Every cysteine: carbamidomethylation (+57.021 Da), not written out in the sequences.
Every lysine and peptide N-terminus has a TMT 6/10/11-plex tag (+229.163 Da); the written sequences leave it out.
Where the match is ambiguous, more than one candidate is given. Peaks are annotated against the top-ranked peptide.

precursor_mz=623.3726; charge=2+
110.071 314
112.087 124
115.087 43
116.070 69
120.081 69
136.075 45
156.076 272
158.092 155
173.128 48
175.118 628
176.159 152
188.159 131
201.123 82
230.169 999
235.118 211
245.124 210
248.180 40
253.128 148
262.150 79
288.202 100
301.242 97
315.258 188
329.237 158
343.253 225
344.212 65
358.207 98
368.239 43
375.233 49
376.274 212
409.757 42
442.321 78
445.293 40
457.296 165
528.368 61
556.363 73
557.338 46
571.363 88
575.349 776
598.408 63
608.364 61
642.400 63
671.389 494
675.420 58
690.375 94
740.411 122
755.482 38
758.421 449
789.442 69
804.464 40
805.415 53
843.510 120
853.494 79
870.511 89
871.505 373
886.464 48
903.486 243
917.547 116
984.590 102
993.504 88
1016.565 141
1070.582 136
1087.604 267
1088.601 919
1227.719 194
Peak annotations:
y1 175.12
y2 262.15
y3 375.23
y5 575.35
y6 690.38
y7 789.44
y8 903.49
b1 343.25
b2 457.30
b3 556.36
b4 671.39
b5 758.42
b6 871.51
b7 984.59
y1-NH3 158.09
y2-NH3 245.12
y3-NH3 358.21
y5-H2O 557.34
y8-NH3 886.46
b5-H2O 740.41
b6-H2O 853.49
a1 315.26
a3 528.37
a6 843.51
internal SI-CO 173.13
internal SI 201.12
immonium R-NH3 112.09
whole tag 230.17
Putative peptide: LNVDSIISR
How sure: confident, 99%
Theoretical neutral mass: 1244.7291 Da
Precursor error: +1.2 ppm
Intensity explained: 57%
Bonds covered: 8 of 8
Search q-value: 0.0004
Protein's organism: Nematostella vectensis

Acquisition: This one is from Nematostella vectensis. Sample details: material: decellularized mesoglea (extracellular matrix). Digested with trypsin. Instrument used: Q Exactive.